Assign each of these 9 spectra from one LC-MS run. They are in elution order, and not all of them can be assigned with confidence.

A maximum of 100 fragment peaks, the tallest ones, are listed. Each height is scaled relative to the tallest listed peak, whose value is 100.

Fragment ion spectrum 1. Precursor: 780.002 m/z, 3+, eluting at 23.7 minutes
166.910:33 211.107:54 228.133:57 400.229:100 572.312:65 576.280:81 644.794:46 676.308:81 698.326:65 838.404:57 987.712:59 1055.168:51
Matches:
  VQQSSESSTSS[+79.9663]PSQHEATPGAR (0.20)
  VQQSS[+79.9663]ESSTSSPSQHEATPGAR (0.10)
  VQQS[+79.9663]SESSTSSPSQHEATPGAR (0.05)
  VQQSSESSTS[+79.9663]SPSQHEATPGAR (0.05)
  other (0.60)
Localization is not certain.
Peak identities under the best match: 400.23 (y4), 572.31 (y6), 838.40 (y8), 228.13 (b2), 211.11 (b2-NH3)

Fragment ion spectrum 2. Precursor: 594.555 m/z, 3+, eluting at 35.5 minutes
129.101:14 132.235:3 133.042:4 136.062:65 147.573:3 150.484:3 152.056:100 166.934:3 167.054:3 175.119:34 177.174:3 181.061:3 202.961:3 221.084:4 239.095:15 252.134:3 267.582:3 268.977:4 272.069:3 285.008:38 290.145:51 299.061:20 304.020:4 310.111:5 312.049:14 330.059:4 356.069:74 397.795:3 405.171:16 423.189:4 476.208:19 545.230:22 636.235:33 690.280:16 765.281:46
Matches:
  KS[+79.9663]DT[+79.9663]NEWNKNDDR (0.90)
Peak identities: 175.12 (y1), 290.15 (y2), 405.17 (y3)

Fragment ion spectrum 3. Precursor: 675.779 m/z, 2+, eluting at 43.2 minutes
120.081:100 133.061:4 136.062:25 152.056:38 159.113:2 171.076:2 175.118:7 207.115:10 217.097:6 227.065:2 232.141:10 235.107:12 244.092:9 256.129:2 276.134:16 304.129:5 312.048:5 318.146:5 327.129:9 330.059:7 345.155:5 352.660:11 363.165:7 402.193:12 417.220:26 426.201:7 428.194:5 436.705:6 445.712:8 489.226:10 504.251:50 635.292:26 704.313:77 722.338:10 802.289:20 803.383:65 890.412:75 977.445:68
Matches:
  GAFSSVS[+79.9663]MSGGAGR (0.99)
Peak identities: 175.12 (y1), 232.14 (y2), 417.22 (y5), 504.25 (y6), 635.29 (y7), 318.15 (y7++), 802.29 (y8), 276.13 (b3), 363.17 (b4), 704.31 (y8-H3PO4), 352.66 (y8-H3PO4++), 803.38 (y9-H3PO4), 402.19 (y9-H3PO4++), 890.41 (y10-H3PO4), 445.71 (y10-H3PO4++), 977.45 (y11-H3PO4), 489.23 (y11-H3PO4++), 345.16 (b4-H2O), 217.10 (internal FS-H2O), 235.11 (internal FS), 120.08 (imm F)

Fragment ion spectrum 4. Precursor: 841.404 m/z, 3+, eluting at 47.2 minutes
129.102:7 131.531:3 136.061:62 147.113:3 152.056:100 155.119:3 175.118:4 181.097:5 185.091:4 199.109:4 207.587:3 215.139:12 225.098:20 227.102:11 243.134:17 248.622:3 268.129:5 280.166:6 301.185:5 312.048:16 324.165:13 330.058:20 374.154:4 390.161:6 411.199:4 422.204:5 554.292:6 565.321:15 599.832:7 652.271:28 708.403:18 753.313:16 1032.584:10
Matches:
  SHVSSEPYEPIS[+79.9663]PPQVPVVHEK (0.90)
Peak identities: 147.11 (y1), 708.40 (y6), 1032.58 (y9), 565.32 (y10++), 225.10 (b2), 324.17 (b3), 411.20 (b4), 129.10 (y1-H2O), 599.83 (y11-H3PO4++)

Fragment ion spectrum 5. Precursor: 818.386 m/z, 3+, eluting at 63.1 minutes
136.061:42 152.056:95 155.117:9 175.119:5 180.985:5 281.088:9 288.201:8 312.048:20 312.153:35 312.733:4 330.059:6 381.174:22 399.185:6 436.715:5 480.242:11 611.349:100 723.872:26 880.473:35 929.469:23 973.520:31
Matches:
  S[+79.9663]LESVLSLGPRPTGGGSS[+79.9663]PPEIR (0.70)
  S[+79.9663]LESVLSLGPRPTGGGS[+79.9663]SPPEIR (0.15)
  S[+79.9663]LESVLSLGPRPT[+79.9663]GGGSSPPEIR (0.05)
Localization is not certain.
Peak identities under the best match: 175.12 (y1), 288.20 (y2), 611.35 (y5), 929.47 (y18++), 281.09 (b2), 723.87 (y15-H3PO4++), 880.47 (y18-H3PO4++), 973.52 (y20-H3PO4++), 312.15 (b3-H3PO4), 399.19 (b4-H3PO4)

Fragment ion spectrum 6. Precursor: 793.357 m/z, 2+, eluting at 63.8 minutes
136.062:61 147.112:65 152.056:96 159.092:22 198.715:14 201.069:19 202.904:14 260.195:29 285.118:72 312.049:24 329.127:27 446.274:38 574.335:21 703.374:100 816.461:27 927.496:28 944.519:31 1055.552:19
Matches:
  TNS[+79.9663]MQQLEQWIK (0.55)
  T[+79.9663]NSMQQLEQWIK (0.40)
Localization is not certain.
Peak identities under the best match: 147.11 (y1), 260.20 (y2), 446.27 (y3), 574.34 (y4), 703.37 (y5), 816.46 (y6), 944.52 (y7), 927.50 (y7-NH3), 1055.55 (y8-NH3), 285.12 (b3-H3PO4), 159.09 (imm W)

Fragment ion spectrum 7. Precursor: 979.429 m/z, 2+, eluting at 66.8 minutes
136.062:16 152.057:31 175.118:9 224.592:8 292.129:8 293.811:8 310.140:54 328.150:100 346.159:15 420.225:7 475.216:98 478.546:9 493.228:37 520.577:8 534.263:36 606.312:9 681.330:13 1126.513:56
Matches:
  [+42.0106]-TTTFLQTS[+79.9663]SSTFGGGSTR (0.30)
  [+42.0106]-TTTFLQTSS[+79.9663]STFGGGSTR (0.25)
  [+42.0106]-TTTFLQTSSS[+79.9663]TFGGGSTR (0.20)
  [+42.0106]-TTTFLQT[+79.9663]SSSTFGGGSTR (0.10)
  other (0.15)
Localization is not certain.
Peak identities under the best match: 175.12 (y1), 534.26 (y6), 681.33 (y7), 346.16 (b3), 493.23 (b4), 606.31 (b5), 1126.51 (y12-H3PO4), 328.15 (b3-H2O), 475.22 (b4-H2O)

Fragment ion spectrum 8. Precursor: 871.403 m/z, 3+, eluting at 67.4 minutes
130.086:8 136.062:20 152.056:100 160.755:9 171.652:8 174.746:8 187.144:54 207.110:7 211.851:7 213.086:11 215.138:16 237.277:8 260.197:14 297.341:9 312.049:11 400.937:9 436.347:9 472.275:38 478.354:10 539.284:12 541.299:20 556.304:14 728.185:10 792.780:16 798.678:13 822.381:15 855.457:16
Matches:
  TLAGNVIADLSDSSADSENLS[+79.9663]PDIK (0.85)
  other (0.15)
Peak identities: 260.20 (y2), 472.28 (y4), 215.14 (b2), 556.30 (b6), 855.46 (b9), 130.09 (y1-NH3), 541.30 (y5-H3PO4), 539.28 (b6-NH3), 187.14 (a2), 213.09 (internal PD)

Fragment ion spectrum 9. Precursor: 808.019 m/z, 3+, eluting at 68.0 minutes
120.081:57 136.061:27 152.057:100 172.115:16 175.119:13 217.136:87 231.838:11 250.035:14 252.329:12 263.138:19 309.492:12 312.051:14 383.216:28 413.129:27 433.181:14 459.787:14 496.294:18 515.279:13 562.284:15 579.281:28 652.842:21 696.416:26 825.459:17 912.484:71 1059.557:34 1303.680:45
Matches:
  MLNS[+79.9663]SFEDDPFFSESILAHR (0.50)
  MLNSS[+79.9663]FEDDPFFSESILAHR (0.40)
Localization is not certain.
Peak identities under the best match: 175.12 (y1), 383.22 (y3), 496.29 (y4), 696.42 (y6), 825.46 (y7), 912.48 (y8), 1059.56 (y9), 1303.68 (y11), 217.14 (a2), 120.08 (imm F)

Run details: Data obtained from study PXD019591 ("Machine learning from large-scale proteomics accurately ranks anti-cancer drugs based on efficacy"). The specimen is from Homo sapiens. Sample details: material: cancer cell line. The proteins had been digested by trypsin. Instrument of acquisition: Q Exactive Plus.